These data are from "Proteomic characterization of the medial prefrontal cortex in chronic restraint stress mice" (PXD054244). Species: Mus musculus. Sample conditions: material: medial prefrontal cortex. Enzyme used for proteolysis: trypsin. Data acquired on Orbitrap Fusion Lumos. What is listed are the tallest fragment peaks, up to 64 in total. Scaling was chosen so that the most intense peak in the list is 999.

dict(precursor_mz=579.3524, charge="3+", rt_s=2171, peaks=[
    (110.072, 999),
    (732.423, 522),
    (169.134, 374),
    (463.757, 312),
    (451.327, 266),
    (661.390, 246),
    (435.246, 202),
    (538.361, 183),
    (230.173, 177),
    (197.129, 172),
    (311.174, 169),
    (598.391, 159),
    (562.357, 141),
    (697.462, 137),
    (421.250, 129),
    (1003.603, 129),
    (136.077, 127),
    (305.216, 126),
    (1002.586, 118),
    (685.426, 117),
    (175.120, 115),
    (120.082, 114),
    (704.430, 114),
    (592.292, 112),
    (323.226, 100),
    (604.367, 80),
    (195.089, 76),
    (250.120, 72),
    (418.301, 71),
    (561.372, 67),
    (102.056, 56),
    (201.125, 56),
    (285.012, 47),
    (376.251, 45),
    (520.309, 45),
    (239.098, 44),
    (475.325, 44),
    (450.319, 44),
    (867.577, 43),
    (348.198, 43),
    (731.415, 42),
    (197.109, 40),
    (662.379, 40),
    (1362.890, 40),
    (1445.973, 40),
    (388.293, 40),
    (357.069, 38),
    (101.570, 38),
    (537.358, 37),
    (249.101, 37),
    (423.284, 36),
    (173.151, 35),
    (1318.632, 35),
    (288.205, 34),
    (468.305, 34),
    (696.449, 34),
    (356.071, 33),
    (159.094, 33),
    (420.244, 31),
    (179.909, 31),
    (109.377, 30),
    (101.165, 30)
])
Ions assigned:
E immonium	102.056
H immonium	110.072
F immonium	120.082
int HG	195.089
tag ion	305.216
b1	418.301
y9(3+)	421.250
b6(2+)	435.246
y1	451.327
b7(2+)	463.757
b2	475.325
b8(2+)	520.309
y2	598.391
b3	604.367
b4	661.390
y3	697.462
a5	704.430
b5	732.423
y5	867.577
Putative IDs:
1. [TMTpro]-IGEGAHGIVFK[TMTpro]: very high, 99%
Mods: a TMTpro tag on the N-terminus and a TMTpro tag on K11 | Molecular formula: C68[13C]14H132N16[15N]4O20 | Monoisotopic mass: 1735.0278 Da | Precursor error: +4.4 ppm | Share of listed intensity explained: 54% | Bond coverage: 10 of 10 | Source protein: Cyclin-dependent kinase 20 (Cdk20, Q9JHU3) | Residues: 10-20 | Species: Mus musculus | Neutral mass: 1735.035 Da